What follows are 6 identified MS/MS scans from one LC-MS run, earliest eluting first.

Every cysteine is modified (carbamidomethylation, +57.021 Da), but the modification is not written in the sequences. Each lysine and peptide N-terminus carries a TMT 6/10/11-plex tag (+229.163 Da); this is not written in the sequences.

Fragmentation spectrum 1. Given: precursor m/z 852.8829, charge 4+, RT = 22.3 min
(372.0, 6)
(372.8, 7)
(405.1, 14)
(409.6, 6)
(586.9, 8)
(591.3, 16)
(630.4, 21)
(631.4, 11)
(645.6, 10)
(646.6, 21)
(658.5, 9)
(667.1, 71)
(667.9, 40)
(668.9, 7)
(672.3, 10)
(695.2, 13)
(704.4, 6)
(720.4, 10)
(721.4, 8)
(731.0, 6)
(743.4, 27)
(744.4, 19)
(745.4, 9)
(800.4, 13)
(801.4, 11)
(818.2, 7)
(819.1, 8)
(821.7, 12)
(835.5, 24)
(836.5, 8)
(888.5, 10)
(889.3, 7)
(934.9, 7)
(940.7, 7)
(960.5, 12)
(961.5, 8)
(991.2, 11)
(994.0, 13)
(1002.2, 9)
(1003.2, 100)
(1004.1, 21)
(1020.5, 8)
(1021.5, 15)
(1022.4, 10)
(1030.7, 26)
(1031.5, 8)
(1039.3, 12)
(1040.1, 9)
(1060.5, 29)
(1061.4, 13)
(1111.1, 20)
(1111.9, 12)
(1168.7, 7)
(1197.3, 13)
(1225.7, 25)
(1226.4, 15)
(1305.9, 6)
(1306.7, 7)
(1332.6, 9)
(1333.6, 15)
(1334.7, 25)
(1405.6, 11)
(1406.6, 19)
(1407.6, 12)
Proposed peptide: TQGNIGCGGDTDPGQSSSQPSQDGQESVTER
Estimated confidence: 0.90
Matched intensity: 28%
Ion assignments:
(372.0, 6) none
(372.8, 7) none
(405.1, 14) y3
(409.6, 6) none
(586.9, 8) none
(591.3, 16) y5
(630.4, 21) b4
(631.4, 11) b4 13C
(645.6, 10) none
(646.6, 21) none
(658.5, 9) none
(667.1, 71) y12++
(667.9, 40) none
(668.9, 7) none
(672.3, 10) none
(695.2, 13) none
(704.4, 6) none
(720.4, 10) y6
(721.4, 8) none
(731.0, 6) y13++
(743.4, 27) b5
(744.4, 19) none
(745.4, 9) none
(800.4, 13) b6
(801.4, 11) none
(818.2, 7) none
(819.1, 8) none
(821.7, 12) none
(835.5, 24) b15-H2O++
(836.5, 8) none
(888.5, 10) none
(889.3, 7) none
(934.9, 7) none
(940.7, 7) none
(960.5, 12) b7
(961.5, 8) b7 13C
(991.2, 11) none
(994.0, 13) none
(1002.2, 9) none
(1003.2, 100) none
(1004.1, 21) none
(1020.5, 8) y9
(1021.5, 15) none
(1022.4, 10) none
(1030.7, 26) none
(1031.5, 8) none
(1039.3, 12) none
(1040.1, 9) none
(1060.5, 29) none
(1061.4, 13) none
(1111.1, 20) none
(1111.9, 12) none
(1168.7, 7) none
(1197.3, 13) none
(1225.7, 25) none
(1226.4, 15) none
(1305.9, 6) none
(1306.7, 7) none
(1332.6, 9) y12
(1333.6, 15) y26++
(1334.7, 25) none
(1405.6, 11) b12
(1406.6, 19) none
(1407.6, 12) none

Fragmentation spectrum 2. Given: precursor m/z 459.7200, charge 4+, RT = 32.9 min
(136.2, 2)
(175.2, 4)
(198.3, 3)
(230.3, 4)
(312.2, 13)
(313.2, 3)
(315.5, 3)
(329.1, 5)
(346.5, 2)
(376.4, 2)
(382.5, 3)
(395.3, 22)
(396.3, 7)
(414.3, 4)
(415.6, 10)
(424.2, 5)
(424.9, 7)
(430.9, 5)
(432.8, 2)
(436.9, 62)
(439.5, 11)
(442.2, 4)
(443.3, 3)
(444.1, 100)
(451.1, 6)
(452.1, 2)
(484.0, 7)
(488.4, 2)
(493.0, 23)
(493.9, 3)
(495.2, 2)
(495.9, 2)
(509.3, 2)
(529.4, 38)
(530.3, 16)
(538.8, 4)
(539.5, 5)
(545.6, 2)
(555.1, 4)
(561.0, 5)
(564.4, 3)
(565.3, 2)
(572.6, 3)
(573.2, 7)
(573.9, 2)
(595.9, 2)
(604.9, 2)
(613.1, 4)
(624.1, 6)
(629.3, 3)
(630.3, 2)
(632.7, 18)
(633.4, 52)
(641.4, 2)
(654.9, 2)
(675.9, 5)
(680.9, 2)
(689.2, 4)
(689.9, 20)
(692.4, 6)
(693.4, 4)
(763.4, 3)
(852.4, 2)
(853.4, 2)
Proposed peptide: ALDYCHSMGIM[Oxidation]HR
Estimated confidence: 0.95
Matched intensity: 38%
Ion assignments:
(136.2, 2) immonium Y
(175.2, 4) y1
(198.3, 3) none
(230.3, 4) none
(312.2, 13) y2
(313.2, 3) none
(315.5, 3) none
(329.1, 5) none
(346.5, 2) none
(376.4, 2) none
(382.5, 3) none
(395.3, 22) none
(396.3, 7) none
(414.3, 4) b2
(415.6, 10) y7-H2O++ or y7-NH3++
(424.2, 5) y7++
(424.9, 7) none
(430.9, 5) none
(432.8, 2) none
(436.9, 62) y10+++
(439.5, 11) none
(442.2, 4) none
(443.3, 3) none
(444.1, 100) none
(451.1, 6) none
(452.1, 2) none
(484.0, 7) none
(488.4, 2) none
(493.0, 23) y8++
(493.9, 3) none
(495.2, 2) b6++
(495.9, 2) none
(509.3, 2) none
(529.4, 38) b3
(530.3, 16) b3 13C
(538.8, 4) b7++
(539.5, 5) none
(545.6, 2) none
(555.1, 4) none
(561.0, 5) none
(564.4, 3) none
(565.3, 2) none
(572.6, 3) none
(573.2, 7) none
(573.9, 2) none
(595.9, 2) none
(604.9, 2) none
(613.1, 4) none
(624.1, 6) none
(629.3, 3) y5
(630.3, 2) none
(632.7, 18) b9++
(633.4, 52) none
(641.4, 2) none
(654.9, 2) none
(675.9, 5) none
(680.9, 2) none
(689.2, 4) none
(689.9, 20) none
(692.4, 6) b4
(693.4, 4) b4 13C
(763.4, 3) none
(852.4, 2) b5
(853.4, 2) none

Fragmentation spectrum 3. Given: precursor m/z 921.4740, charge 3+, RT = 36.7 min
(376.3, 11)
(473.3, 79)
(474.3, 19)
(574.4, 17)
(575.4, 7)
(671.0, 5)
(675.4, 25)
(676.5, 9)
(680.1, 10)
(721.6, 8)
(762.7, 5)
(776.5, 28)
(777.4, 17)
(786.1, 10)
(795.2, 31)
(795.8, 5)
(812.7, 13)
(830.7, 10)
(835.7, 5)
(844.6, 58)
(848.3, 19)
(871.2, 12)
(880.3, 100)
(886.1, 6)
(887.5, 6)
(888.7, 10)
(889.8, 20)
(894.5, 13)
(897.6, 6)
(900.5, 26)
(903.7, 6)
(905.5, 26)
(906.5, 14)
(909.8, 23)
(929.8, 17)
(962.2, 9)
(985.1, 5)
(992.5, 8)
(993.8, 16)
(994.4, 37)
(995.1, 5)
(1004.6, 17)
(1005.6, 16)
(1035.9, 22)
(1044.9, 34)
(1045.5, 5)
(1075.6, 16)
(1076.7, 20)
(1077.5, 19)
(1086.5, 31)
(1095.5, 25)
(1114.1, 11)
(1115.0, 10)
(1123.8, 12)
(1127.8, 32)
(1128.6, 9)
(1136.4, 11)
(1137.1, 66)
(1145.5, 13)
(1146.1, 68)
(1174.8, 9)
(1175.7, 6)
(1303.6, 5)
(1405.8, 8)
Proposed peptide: NASM[Oxidation]NTQHGTATEVAVETTTPK
Estimated confidence: 0.99
Matched intensity: 55%
Ion assignments:
(376.3, 11) y1
(473.3, 79) y2
(474.3, 19) none
(574.4, 17) y3
(575.4, 7) y3 13C
(671.0, 5) b11-H2O++
(675.4, 25) y4
(676.5, 9) y4 13C
(680.1, 10) b11++
(721.6, 8) none
(762.7, 5) none
(776.5, 28) y5
(777.4, 17) y5 13C
(786.1, 10) b13-H2O++
(795.2, 31) b13++
(795.8, 5) none
(812.7, 13) none
(830.7, 10) none
(835.7, 5) none
(844.6, 58) b14++
(848.3, 19) none
(871.2, 12) none
(880.3, 100) b15++
(886.1, 6) y15++
(887.5, 6) y6-H2O
(888.7, 10) none
(889.8, 20) none
(894.5, 13) none
(897.6, 6) none
(900.5, 26) none
(903.7, 6) none
(905.5, 26) y6
(906.5, 14) y6 13C
(909.8, 23) none
(929.8, 17) b16++
(962.2, 9) none
(985.1, 5) b17-H2O++
(992.5, 8) b7
(993.8, 16) none
(994.4, 37) b17++
(995.1, 5) none
(1004.6, 17) y7
(1005.6, 16) none
(1035.9, 22) none
(1044.9, 34) b18++
(1045.5, 5) none
(1075.6, 16) y8
(1076.7, 20) none
(1077.5, 19) none
(1086.5, 31) b19-NH3++ or b19-H2O++
(1095.5, 25) b19++
(1114.1, 11) none
(1115.0, 10) none
(1123.8, 12) none
(1127.8, 32) none
(1128.6, 9) none
(1136.4, 11) none
(1137.1, 66) none
(1145.5, 13) b20++
(1146.1, 68) none
(1174.8, 9) y9 or y20++
(1175.7, 6) none
(1303.6, 5) y10
(1405.8, 8) none

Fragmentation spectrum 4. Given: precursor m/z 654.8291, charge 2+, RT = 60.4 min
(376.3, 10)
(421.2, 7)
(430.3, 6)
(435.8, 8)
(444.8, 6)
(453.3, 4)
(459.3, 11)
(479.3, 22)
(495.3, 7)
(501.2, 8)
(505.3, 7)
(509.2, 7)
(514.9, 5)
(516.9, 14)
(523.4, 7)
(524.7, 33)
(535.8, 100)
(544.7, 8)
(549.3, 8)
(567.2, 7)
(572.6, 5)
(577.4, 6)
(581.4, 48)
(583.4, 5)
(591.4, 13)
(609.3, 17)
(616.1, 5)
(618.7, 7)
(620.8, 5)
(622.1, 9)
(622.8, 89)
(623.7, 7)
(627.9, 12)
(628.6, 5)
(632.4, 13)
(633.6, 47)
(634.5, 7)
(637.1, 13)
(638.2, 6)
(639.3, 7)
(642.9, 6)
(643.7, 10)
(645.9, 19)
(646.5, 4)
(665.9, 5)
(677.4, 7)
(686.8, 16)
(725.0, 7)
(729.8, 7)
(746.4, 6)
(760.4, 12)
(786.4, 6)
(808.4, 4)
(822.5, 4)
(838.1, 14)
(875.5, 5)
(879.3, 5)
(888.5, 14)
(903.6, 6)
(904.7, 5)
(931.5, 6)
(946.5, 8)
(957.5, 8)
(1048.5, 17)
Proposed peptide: TVAMQQCIE
Estimated confidence: 0.90
Matched intensity: 15%
Ion assignments:
(376.3, 10) none
(421.2, 7) y3
(430.3, 6) b2
(435.8, 8) none
(444.8, 6) none
(453.3, 4) none
(459.3, 11) none
(479.3, 22) none
(495.3, 7) none
(501.2, 8) b3
(505.3, 7) none
(509.2, 7) none
(514.9, 5) none
(516.9, 14) none
(523.4, 7) none
(524.7, 33) none
(535.8, 100) none
(544.7, 8) none
(549.3, 8) y4
(567.2, 7) none
(572.6, 5) none
(577.4, 6) none
(581.4, 48) none
(583.4, 5) none
(591.4, 13) none
(609.3, 17) none
(616.1, 5) none
(618.7, 7) none
(620.8, 5) none
(622.1, 9) none
(622.8, 89) none
(623.7, 7) none
(627.9, 12) none
(628.6, 5) none
(632.4, 13) b4
(633.6, 47) none
(634.5, 7) none
(637.1, 13) none
(638.2, 6) none
(639.3, 7) none
(642.9, 6) none
(643.7, 10) none
(645.9, 19) precursor-H2O++
(646.5, 4) none
(665.9, 5) none
(677.4, 7) y5
(686.8, 16) none
(725.0, 7) none
(729.8, 7) none
(746.4, 6) none
(760.4, 12) b5
(786.4, 6) none
(808.4, 4) y6
(822.5, 4) none
(838.1, 14) none
(875.5, 5) none
(879.3, 5) y7
(888.5, 14) b6
(903.6, 6) none
(904.7, 5) none
(931.5, 6) none
(946.5, 8) none
(957.5, 8) none
(1048.5, 17) b7

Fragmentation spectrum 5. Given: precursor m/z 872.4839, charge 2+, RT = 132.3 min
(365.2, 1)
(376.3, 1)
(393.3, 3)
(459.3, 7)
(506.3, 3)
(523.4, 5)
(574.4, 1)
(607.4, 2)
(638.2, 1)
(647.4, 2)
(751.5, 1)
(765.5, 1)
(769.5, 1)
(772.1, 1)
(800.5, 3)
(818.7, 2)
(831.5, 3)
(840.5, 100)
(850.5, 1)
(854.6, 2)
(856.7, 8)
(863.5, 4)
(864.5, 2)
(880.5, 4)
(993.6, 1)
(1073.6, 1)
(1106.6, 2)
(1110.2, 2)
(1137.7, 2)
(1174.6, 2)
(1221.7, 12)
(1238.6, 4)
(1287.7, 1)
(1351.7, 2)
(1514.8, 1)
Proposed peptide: YITGTDILDM[Oxidation]K
Estimated confidence: 0.99
Matched intensity: 21%
Ion assignments:
(365.2, 1) a1
(376.3, 1) y1
(393.3, 3) b1
(459.3, 7) none
(506.3, 3) none
(523.4, 5) y2
(574.4, 1) none
(607.4, 2) b3
(638.2, 1) none
(647.4, 2) b4-NH3
(751.5, 1) y4
(765.5, 1) b5
(769.5, 1) none
(772.1, 1) none
(800.5, 3) none
(818.7, 2) none
(831.5, 3) none
(840.5, 100) none
(850.5, 1) none
(854.6, 2) none
(856.7, 8) none
(863.5, 4) none
(864.5, 2) none
(880.5, 4) b6
(993.6, 1) b7
(1073.6, 1) none
(1106.6, 2) b8
(1110.2, 2) none
(1137.7, 2) none
(1174.6, 2) none
(1221.7, 12) b9
(1238.6, 4) y9
(1287.7, 1) none
(1351.7, 2) none
(1514.8, 1) none

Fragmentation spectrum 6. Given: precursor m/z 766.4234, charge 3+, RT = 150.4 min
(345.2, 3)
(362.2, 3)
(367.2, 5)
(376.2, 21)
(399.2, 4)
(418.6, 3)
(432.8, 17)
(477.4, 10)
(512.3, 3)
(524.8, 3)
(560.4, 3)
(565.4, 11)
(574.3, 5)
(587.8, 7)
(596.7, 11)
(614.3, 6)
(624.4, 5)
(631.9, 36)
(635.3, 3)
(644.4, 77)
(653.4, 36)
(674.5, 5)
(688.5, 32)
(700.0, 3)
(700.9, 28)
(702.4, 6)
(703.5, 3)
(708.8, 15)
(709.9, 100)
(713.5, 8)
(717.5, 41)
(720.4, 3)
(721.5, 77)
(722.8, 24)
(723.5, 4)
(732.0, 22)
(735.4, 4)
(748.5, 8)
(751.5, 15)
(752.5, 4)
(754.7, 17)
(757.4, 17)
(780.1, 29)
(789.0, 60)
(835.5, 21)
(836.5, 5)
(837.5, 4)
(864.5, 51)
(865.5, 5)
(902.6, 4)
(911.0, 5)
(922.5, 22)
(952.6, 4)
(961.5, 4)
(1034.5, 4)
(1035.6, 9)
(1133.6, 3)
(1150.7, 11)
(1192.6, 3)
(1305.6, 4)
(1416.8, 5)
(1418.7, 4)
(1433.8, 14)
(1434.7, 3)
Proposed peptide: DAPTHLPSVDLSNPFTK
Estimated confidence: 0.99
Matched intensity: 56%
Ion assignments:
(345.2, 3) b1
(362.2, 3) none
(367.2, 5) none
(376.2, 21) y1 or b5++
(399.2, 4) none
(418.6, 3) none
(432.8, 17) b6++
(477.4, 10) y2
(512.3, 3) none
(524.8, 3) b8++
(560.4, 3) none
(565.4, 11) b9-H2O++
(574.3, 5) b9++
(587.8, 7) none
(596.7, 11) none
(614.3, 6) b4
(624.4, 5) y3
(631.9, 36) b10++
(635.3, 3) none
(644.4, 77) none
(653.4, 36) none
(674.5, 5) none
(688.5, 32) b11++
(700.0, 3) none
(700.9, 28) none
(702.4, 6) none
(703.5, 3) none
(708.8, 15) none
(709.9, 100) none
(713.5, 8) none
(717.5, 41) y11++
(720.4, 3) none
(721.5, 77) y4
(722.8, 24) none
(723.5, 4) none
(732.0, 22) b12++
(735.4, 4) none
(748.5, 8) none
(751.5, 15) b5
(752.5, 4) b5 13C
(754.7, 17) none
(757.4, 17) none
(780.1, 29) b13-H2O++
(789.0, 60) b13++
(835.5, 21) y5
(836.5, 5) none
(837.5, 4) none
(864.5, 51) b6
(865.5, 5) b6 13C
(902.6, 4) none
(911.0, 5) b15++
(922.5, 22) y6
(952.6, 4) b16-H2O++
(961.5, 4) none
(1034.5, 4) none
(1035.6, 9) y7
(1133.6, 3) y8-NH3
(1150.7, 11) y8
(1192.6, 3) none
(1305.6, 4) none
(1416.8, 5) y11-NH3
(1418.7, 4) none
(1433.8, 14) y11
(1434.7, 3) y11 13C

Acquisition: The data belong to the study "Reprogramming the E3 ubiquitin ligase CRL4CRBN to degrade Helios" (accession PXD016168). The material is from Homo sapiens. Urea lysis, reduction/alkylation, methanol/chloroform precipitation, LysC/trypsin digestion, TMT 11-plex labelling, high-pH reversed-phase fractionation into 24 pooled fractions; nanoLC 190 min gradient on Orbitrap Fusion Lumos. Proteolysis: trypsin. Instrument: Orbitrap Fusion Lumos (fragmentation by CID). MS2 resolution: low (0.5 m/z tolerance).